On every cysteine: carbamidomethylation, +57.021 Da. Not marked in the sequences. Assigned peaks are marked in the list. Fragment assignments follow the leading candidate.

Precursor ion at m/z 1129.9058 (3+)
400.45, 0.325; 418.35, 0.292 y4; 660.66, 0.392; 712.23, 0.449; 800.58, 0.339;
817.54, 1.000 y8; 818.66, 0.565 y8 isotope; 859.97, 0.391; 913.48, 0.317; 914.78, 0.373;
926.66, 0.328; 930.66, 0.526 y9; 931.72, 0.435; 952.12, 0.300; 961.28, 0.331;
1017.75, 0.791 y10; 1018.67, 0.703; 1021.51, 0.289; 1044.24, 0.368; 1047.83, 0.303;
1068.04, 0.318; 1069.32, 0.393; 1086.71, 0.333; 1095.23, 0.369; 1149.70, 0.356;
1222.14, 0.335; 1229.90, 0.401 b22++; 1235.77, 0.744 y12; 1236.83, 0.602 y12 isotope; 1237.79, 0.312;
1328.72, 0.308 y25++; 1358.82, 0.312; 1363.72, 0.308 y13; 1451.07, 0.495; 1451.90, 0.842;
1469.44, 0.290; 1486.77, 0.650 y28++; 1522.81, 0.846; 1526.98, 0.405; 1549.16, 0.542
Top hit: QQCDNSHKTPFISPLLASQSMSIGTQIGTLK
Estimated probability: 90%
Lower-ranked matches: -
Modifications: only the fixed ones | Molecular formula: C145H239N41O48S2 | Precursor mass error: -0.2 ppm | Matched intensity: 34% | Bonds covered: 8 of 30 | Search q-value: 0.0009 | Observed mass: 3386.696 Da | Order not fixed by the main ion series: Q1-C3, D4-S6, H7-S18, S20-M21, G24-I27, G28-K31

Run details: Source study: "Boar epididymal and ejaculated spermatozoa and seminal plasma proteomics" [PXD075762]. The analysed material came from Sus scrofa domesticus. Conditions of this sample: strain: Pietrain; material: epididymal spermatozoa; health: mature fertile; fraction: gel band 14; extract: SDS extraction, SDS-PAGE in-gel tryptic digest. For digestion, trypsin was used. Spectra from LTQ Orbitrap Velos, fragmentation method CID. Fragment tolerance: 0.5 m/z.